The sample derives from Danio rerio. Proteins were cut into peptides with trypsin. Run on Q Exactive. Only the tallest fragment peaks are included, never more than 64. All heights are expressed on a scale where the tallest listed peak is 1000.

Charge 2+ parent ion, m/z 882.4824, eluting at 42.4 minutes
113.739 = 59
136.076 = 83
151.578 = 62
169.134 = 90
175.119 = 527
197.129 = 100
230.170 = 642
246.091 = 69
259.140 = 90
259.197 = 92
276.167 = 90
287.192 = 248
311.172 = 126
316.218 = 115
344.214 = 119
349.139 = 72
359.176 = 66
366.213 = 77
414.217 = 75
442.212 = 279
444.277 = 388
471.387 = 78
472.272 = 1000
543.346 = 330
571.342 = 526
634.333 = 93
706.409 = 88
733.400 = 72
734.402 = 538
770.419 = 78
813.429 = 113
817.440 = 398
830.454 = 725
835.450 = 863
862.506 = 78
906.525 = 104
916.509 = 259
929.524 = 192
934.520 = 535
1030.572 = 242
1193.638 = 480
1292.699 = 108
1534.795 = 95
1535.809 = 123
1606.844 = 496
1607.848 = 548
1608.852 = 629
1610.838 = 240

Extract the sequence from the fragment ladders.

The precursor is at m/z 882.4824, its charge is 2+, and its neutral mass is 1762.950 Da.

y series, C-terminal end first, starting from the mass of water plus a proton (19.018):
y1 175.119: +156.101 = R
y2 276.167: +101.048 = T
y ion 634.333: +358.166 = a gap, not read here
y ion 733.400: +99.067 = V
y ion 830.454: +97.054 = P
y ion 929.524: +99.070 = V
y ion 1030.572: +101.048 = T
y ion 1193.638: +163.066 = Y
y ion 1292.699: +99.061 = V
Difference between MH+ and the last y ion: 471.26 = tentatively N + Q, after taking off the terminal +229.16, order unknown

b series, read from the N-terminus, beginning at a proton (1.007):
b1 287.192: +286.185 = G with the terminal +229.16
b2 344.214: +57.022 = G
b3 472.272: +128.058 = Q
b4 571.342: +99.070 = V
b5 734.402: +163.060 = Y
b6 835.450: +101.048 = T
b7 934.520: +99.070 = V

So far the sequence reads [+229.1629]-GGQVYTVPV(358.166 Da)TR, with masses in place of the unread parts.

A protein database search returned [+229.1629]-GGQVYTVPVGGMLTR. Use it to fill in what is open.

GGML weighs 358.167, for the gap of 358.166.
The peptide's calculated mass is 1762.960 Da.

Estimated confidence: 99%
Ions assigned: [(472.272, "b3"), (835.450, "b6"), (830.454, "y8"), (230.170, "whole tag"), (734.402, "b5"), (934.520, "b7"), (175.119, "y1"), (571.342, "b4"), (1193.638, "y11"), (817.440, "b6-18"), (444.277, "a3"), (543.346, "a4"), (442.212, "internal-PVGGM"), (916.509, "b7-18"), (287.192, "b1"), (1030.572, "y10"), (929.524, "y9"), (311.172, "internal-PVGG"), (344.214, "b2"), (316.218, "a2"), (813.429, "y8-17"), (1292.699, "y12"), (906.525, "a7"), (197.129, "internal-VP"), (634.333, "y6"), (259.197, "a1"), (259.140, "y2-17"), (276.167, "y2"), (169.134, "internal-VP-28"), (706.409, "a5"), (136.076, "immonium Y"), (733.400, "y7"), (246.091, "internal-GGM"), (359.176, "internal-GGML")]